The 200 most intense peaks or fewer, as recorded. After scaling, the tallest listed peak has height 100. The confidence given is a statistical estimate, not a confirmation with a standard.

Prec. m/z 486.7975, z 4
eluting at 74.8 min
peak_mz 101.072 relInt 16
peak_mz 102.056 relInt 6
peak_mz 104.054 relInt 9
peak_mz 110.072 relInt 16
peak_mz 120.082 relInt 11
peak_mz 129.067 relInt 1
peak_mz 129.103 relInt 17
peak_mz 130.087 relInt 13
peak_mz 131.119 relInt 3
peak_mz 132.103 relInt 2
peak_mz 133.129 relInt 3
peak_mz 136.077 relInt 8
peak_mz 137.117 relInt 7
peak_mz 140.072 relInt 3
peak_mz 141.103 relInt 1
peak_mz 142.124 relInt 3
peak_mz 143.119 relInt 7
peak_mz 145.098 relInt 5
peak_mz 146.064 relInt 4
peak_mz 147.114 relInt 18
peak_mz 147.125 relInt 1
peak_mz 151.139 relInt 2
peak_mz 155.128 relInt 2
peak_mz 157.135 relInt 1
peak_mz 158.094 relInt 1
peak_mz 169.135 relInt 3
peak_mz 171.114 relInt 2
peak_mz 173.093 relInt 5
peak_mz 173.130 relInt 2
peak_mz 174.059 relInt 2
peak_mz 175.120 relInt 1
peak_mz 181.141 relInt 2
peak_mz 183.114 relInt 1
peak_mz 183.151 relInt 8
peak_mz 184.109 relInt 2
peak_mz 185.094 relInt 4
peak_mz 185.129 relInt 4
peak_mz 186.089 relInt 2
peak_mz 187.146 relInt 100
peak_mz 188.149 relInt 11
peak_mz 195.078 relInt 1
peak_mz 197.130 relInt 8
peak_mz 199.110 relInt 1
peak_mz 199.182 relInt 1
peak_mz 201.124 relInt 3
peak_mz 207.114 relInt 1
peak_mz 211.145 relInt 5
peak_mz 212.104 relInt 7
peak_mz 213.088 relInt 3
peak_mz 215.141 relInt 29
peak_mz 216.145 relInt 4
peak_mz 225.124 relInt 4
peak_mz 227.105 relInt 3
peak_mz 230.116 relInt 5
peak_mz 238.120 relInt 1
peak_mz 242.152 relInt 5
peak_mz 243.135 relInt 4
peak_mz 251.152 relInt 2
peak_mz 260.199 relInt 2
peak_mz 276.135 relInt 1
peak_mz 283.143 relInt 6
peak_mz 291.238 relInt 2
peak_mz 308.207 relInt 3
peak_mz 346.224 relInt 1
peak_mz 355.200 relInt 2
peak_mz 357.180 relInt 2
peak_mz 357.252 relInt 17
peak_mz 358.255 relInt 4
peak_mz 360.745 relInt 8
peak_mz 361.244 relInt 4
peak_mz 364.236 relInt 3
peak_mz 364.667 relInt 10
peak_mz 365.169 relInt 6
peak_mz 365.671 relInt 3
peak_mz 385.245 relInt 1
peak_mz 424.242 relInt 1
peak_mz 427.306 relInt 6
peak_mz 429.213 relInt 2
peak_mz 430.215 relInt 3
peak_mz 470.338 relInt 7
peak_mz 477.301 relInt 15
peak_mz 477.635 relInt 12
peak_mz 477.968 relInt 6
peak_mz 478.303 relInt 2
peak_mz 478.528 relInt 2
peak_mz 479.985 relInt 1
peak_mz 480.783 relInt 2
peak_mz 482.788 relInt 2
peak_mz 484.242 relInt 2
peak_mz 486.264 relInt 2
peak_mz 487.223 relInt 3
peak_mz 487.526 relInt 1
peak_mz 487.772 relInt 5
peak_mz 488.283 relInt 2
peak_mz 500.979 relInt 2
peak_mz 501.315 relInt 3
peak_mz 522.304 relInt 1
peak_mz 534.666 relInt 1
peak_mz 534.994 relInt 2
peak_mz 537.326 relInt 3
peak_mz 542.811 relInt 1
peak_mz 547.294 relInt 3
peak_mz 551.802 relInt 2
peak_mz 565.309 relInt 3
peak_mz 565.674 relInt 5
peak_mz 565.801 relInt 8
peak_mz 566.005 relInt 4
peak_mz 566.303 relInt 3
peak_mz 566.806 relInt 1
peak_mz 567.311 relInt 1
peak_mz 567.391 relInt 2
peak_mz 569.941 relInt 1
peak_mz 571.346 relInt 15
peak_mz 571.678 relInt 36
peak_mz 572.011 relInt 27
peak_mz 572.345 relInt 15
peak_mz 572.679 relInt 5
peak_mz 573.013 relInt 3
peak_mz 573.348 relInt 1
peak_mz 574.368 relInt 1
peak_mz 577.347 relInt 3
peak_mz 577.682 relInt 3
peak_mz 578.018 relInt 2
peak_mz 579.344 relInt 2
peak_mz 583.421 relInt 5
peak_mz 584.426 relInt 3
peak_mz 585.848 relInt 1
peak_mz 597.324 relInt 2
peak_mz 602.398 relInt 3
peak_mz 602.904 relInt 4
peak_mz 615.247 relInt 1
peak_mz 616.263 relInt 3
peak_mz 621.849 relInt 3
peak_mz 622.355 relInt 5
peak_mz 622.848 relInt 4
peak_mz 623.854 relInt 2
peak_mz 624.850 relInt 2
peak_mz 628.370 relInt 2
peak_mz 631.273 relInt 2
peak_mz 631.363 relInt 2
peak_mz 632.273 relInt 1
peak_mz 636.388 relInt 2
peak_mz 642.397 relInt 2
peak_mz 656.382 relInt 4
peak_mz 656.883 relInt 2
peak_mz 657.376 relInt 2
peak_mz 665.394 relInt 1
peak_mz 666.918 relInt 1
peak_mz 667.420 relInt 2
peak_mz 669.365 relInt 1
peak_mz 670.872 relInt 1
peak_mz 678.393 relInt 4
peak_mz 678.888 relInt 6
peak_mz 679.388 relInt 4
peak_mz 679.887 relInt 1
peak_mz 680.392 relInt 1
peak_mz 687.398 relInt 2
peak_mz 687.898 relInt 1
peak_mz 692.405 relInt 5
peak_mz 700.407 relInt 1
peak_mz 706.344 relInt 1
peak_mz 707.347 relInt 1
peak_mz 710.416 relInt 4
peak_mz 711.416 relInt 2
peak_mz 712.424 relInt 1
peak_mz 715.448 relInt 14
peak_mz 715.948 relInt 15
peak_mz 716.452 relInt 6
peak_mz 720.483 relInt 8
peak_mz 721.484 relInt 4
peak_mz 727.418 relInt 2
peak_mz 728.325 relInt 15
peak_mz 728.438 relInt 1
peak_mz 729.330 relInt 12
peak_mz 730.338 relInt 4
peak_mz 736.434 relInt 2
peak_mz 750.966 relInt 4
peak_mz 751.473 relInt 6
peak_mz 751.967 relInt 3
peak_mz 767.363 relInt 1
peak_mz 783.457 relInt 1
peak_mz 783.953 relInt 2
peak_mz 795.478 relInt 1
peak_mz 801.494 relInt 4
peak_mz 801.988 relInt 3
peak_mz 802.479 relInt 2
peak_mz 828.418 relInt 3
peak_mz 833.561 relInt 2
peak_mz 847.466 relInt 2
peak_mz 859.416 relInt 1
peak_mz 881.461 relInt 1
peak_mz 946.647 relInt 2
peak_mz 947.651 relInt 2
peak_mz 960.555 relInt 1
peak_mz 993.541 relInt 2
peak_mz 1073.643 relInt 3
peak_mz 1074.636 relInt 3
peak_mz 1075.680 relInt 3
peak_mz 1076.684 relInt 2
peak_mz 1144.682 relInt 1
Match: TLQTAPEKELIHLLPIK (99%)
Modifications: none; Theoretical neutral mass: 1943.1455 Da; Precursor error: +7.9 ppm; Explained intensity: 51%; Backbone bonds with an ion: 14 of 16; Source protein: Nucleolar complex protein 3 homolog (NOC3L, Q8WTT2); Organism: Homo sapiens
Labelled peaks:
y1	147.11
y2	260.20
y3	357.25
y4	470.34
y5	583.42
y6	720.48
y6++	360.75
y7	833.56
y8	946.65
y10++	602.40
y11++	666.92
y12++	715.45
y12+++	477.30
y13++	750.97
y13+++	500.98
y14++	801.49
y14+++	534.67
y15+++	577.35
b2	215.14
y1-H2O	129.10
y1-NH3	130.09
b2-H2O	197.13
a2	187.15
int(TA-CO)	145.10
int(TA)	173.09
int(LP-CO)	183.15
int(PE-CO)	199.11
int(LP)	211.15
int(QT-H2O)	212.10
int(EL-H2O)	225.12
int(PE)	227.11
int(QT)	230.12
int(LQ)	242.15
int(EL)	243.14
int(IH)	251.15
int(PEK)	355.20
int(LIH)	364.24
int(PEKE)	484.24
int(PEKEL)	597.32
int(PEKELI)	710.42
imm Q	101.07
imm E	102.06
imm H	110.07
a2 isotope	188.15
b2 isotope	216.15
y3 isotope	358.26
y6++ isotope	361.24
y12+++ isotope	477.64
y12+++ 2nd isotope	477.97
y12+++ 3rd isotope	478.30
y13+++ isotope	501.32
y15+++ isotope	577.68
y15+++ 2nd isotope	578.02
y5 isotope	584.43
y10++ isotope	602.90
int(PEKELI) isotope	711.42
int(PEKELI) 2nd isotope	712.42
y12++ isotope	715.95
y12++ 2nd isotope	716.45
y6 isotope	721.48
y13++ isotope	751.47
y14++ isotope	801.99
y8 isotope	947.65

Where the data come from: The sample comes from Homo sapiens. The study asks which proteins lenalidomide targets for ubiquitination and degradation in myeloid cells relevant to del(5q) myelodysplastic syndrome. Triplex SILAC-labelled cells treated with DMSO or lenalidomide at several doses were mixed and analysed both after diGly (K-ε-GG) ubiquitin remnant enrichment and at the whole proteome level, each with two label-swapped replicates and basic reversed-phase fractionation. Conditions of this sample: extract: whole proteome; method: triplex SILAC (light/medium/heavy), basic reversed-phase fractionation, Q Exactive; silac mix: light DMSO, medium lenalidomide 1 uM, heavy lenalidomide 10 uM; fraction: 19. Peptides were generated by digestion with trypsin. Fragmented by HCD.